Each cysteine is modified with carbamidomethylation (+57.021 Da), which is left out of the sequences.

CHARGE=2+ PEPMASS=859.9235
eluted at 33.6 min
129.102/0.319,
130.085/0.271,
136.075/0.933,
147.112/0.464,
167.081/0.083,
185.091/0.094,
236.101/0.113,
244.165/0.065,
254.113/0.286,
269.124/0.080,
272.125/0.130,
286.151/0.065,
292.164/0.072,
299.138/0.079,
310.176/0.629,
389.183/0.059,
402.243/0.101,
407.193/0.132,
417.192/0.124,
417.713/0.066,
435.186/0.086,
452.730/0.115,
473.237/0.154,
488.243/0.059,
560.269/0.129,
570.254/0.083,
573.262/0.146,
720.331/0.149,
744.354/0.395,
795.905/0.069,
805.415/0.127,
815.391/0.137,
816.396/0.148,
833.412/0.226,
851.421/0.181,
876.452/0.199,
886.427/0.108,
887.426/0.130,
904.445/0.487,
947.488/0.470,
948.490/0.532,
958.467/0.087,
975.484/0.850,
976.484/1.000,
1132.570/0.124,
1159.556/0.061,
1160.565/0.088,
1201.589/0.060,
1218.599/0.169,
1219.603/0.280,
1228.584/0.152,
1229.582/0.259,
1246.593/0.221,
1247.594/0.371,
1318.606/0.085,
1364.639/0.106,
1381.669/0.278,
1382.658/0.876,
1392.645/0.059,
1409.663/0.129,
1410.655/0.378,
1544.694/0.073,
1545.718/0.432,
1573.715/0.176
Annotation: y1 +K (147.112), y2 +Y (310.176), y3 +Y (473.237), y4 +S (560.269), y6 +PS (744.354), y7 +A (815.391), y8 +A (886.427), b2 +ER (286.151), b5 +GTE (573.262), b6 +F (720.331), b7 +L (833.412), b8 +A (904.445), b8++ (452.730), b9 +A (975.484), b9++ (488.243), b11 +PS (1159.556), b12 +S (1246.593), b13 +Y (1409.663), y1-H2O (129.102), y1-NH3 (130.085), y2-H2O (292.164), b2-NH3 (269.124), b7-NH3 (816.396), b8-NH3 (887.426), b9-NH3 (958.467), b12-H2O (1228.584), b12-NH3 (1229.582), b13-NH3 (1392.645), a7 (805.415), a8 (876.452), a9 (947.488), a12 (1218.599), a13 (1381.669), internal PS-H2O (167.081), internal PS (185.091), internal PSS-H2O (254.113), internal PSS (272.125), internal GTEF (435.186), imm Y (136.075), a9 isotope (948.490), b9 isotope (976.484)
Candidate sequences:
#1 ERGTEFLAAPSSYYK: probable
Modified residues: none
Formula: C78H115N19O25
Theoretical neutral mass: 1717.8312 Da
Bonds covered: 10 of 14
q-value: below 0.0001
Protein match: 4-hydroxyphenylpyruvate dioxygenase (Hpd, P49429)
Precursor neutral mass: 1717.832 Da
Order not shown by the fragments: E1-R2, G3-E5, P10-S11

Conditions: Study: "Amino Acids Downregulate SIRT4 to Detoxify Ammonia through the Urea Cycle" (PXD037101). The sample comes from Mus musculus. Experimental condition: material: liver; extract: carbamyl-lysine peptide immunoenrichment. The protein sample was treated with trypsin for digestion. How were the spectra acquired? On Orbitrap Fusion Lumos, using HCD.